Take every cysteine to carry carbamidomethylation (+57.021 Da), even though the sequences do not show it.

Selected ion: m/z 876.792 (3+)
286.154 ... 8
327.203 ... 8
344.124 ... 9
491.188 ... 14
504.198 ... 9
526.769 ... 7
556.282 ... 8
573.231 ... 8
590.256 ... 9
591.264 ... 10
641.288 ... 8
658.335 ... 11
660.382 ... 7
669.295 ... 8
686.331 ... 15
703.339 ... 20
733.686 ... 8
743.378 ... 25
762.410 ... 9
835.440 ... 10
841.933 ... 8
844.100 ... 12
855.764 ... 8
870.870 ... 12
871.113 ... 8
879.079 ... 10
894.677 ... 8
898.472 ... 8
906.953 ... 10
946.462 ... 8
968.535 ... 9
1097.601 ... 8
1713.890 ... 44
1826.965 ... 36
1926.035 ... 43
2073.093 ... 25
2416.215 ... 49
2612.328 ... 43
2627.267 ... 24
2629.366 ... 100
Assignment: VINDNFVIVEGLMST[Formyl]VHAITATQK
Conf.: 20%
Competing matches: VINDNFVIVEGLMSTVHAIT[Formyl]ATQK [5%]; VINDNFVIVEGLMS[Formyl]TVHAITATQK [5%]; VINDNFVIVEGLMSTVHAITAT[Formyl]QK [5%]
The fragments leave the site open.
Ions assigned (top candidate):
968.54: y9
1097.60: y10 +T[Formyl]
658.34: y12²⁺ +MS
743.38: y14²⁺ +GL
1713.89: y16 +VE
1826.97: y17 +I
1926.04: y18 +V
2073.09: y19 +F
2416.22: y22 +NDN
327.20: b3 +VIN
556.28: b5 +DN
703.34: b6 +F
898.47: b8-NH3
871.11: precursor-NH3³⁺
491.19: int. NDNF

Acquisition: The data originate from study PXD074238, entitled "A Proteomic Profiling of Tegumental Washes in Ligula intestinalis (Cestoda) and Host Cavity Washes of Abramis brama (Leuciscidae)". Washes in PBS with protease inhibitors; SDS lysis, TCEP reduction, chloroacetamide alkylation, S-Trap trypsin digestion; nano-LC on Aurora C18 column, 70-min gradient; timsTOF Pro positive-mode DDA-PASEF. Protease for the digest: trypsin. Acquisition instrument: timsTOF Pro.